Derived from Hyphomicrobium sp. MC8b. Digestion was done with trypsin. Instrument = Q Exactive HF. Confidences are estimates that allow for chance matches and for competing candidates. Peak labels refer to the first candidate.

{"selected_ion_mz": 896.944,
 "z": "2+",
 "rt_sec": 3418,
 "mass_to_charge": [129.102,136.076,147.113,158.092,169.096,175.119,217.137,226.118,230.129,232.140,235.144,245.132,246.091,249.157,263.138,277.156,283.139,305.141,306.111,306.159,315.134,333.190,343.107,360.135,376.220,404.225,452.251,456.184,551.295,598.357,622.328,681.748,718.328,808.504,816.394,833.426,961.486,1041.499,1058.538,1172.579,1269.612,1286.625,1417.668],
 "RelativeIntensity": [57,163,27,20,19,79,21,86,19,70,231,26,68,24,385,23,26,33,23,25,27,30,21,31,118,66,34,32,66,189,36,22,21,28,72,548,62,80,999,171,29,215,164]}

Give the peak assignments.
175.12 -> y1, 232.14 -> y2, 333.19 -> y3, 404.23 -> y4, 551.30 -> y5, 622.33 -> y6, 833.43 -> y8, 961.49 -> y9, 1058.54 -> y10, 1172.58 -> y11, 1286.63 -> y12, 1417.67 -> y13, 263.14 -> b2, 376.22 -> b3, 158.09 -> y1-NH3, 816.39 -> y8-NH3, 245.13 -> b2-H2O, 718.33 -> b6-NH3, 235.14 -> a2, 226.12 -> int PQ, 246.09 -> int MN, 277.16 -> int YI, 283.14 -> int PNA, 360.14 -> int MNN, 136.08 -> Y immonium

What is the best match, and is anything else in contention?
* VYIMNNPQPNAFATGR (very strong)